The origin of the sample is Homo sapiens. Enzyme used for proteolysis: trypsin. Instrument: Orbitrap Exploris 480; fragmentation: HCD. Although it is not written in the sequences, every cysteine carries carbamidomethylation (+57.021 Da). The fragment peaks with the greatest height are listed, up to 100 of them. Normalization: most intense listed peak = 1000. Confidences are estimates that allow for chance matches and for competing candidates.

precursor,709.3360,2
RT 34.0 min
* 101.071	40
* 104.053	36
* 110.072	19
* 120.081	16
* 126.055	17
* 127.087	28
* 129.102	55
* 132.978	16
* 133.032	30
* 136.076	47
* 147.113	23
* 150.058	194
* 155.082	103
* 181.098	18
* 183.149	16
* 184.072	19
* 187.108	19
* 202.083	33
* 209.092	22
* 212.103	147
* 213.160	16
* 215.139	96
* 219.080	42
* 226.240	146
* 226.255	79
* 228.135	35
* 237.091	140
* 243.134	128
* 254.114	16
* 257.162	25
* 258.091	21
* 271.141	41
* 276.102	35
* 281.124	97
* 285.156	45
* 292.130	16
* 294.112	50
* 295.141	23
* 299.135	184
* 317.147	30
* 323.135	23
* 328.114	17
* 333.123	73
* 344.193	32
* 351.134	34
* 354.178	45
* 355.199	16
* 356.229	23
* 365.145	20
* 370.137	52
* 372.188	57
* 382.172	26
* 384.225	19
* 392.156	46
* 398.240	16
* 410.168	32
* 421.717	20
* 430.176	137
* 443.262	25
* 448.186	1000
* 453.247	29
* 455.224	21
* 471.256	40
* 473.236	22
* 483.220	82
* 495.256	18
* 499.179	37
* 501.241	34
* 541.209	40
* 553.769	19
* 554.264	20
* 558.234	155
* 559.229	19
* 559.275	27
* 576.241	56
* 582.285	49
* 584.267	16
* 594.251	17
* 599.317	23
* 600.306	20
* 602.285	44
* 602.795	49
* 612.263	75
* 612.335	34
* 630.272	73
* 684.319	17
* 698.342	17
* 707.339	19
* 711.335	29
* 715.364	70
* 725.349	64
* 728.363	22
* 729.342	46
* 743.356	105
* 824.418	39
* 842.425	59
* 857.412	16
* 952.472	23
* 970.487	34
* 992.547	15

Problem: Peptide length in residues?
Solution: Number of residues: 15.

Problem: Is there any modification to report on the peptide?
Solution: None to report.

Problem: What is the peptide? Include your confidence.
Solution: LEESGGGLVQPGGSM
Assignment confidence: confident
Next best: none

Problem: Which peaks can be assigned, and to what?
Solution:
101.071 → imm Q
104.053 → imm M
127.087 → internal PG-CO
150.058 → y1
155.082 → internal PG
184.072 → internal SGG-H2O
202.083 → internal SGG
212.103 → internal PGG
213.160 → internal LV
215.139 → a2
219.080 → y2-H2O
228.135 → internal VQ
237.091 → y2
243.134 → b2
276.102 → y3-H2O
285.156 → internal GGGL
294.112 → y3
299.135 → internal PGGS
333.123 → y4-H2O
351.134 → y4
398.240 → internal GLVQ
430.176 → y5-H2O
448.186 → y5
558.234 → y6-H2O
576.241 → y6
612.263 → b7-H2O
630.272 → b7
715.364 → a8
725.349 → b8-H2O
743.356 → b8
824.418 → b9-H2O
842.425 → b9
952.472 → b10-H2O
970.487 → b10

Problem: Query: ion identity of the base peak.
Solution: The peak at m/z 448.186 belongs to y5, i.e. the last 5 residues (PGGSM), charge 1+.

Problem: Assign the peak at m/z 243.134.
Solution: The peak at m/z 243.134 comes from b2, that is, the first 2 residues (LE), charge 1+.

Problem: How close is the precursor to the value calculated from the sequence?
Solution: The error is +1.4 ppm relative to the theoretical m/z of 709.3350.

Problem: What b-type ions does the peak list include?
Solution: b2, b7, b8, b9 and b10.